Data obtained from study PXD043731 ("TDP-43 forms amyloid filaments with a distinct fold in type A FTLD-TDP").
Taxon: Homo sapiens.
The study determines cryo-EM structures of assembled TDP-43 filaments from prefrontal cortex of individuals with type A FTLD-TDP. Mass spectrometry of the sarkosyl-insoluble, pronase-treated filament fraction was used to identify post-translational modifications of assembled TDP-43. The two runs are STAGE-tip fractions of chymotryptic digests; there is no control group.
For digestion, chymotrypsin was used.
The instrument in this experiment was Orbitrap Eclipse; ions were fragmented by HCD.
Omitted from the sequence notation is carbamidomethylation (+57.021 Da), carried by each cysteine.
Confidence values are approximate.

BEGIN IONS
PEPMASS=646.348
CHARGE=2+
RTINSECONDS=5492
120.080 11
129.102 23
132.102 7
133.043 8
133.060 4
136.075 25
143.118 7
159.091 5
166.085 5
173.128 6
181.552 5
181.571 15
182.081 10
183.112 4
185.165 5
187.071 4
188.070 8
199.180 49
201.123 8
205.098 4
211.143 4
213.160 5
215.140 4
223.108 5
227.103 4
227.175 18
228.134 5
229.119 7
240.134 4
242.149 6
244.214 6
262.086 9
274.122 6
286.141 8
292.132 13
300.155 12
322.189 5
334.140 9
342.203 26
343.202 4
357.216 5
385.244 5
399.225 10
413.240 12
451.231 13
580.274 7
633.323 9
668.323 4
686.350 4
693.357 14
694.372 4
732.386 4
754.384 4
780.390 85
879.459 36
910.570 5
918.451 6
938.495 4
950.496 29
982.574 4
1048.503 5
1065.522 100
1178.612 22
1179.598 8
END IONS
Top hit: ILDAVSLEERF (99%)
Formula: C58H94N14O19
Intensity explained: 65%
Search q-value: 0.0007
Protein match: Lon protease homolog 2, peroxisomal (LONP2, Q86WA8)
Location: 201-211
Measured neutral mass: 1290.681 Da
Annotation:
imm F: 120.08
y1: 166.09
internal SL-CO: 173.13
internal SL-H2O: 183.11
internal DA: 187.07
a2: 199.18
internal SL: 201.12
b2: 227.18
internal LD: 229.12
internal DAV: 286.14
internal LDA: 300.16
y2: 322.19
b3: 342.20
a4: 385.24
internal LDAV: 399.23
b4: 413.24
y3: 451.23
y4: 580.27
y5: 693.36
y6: 780.39
y7: 879.46
y8: 950.50
y9-NH3: 1048.50
y9: 1065.52
y10: 1178.61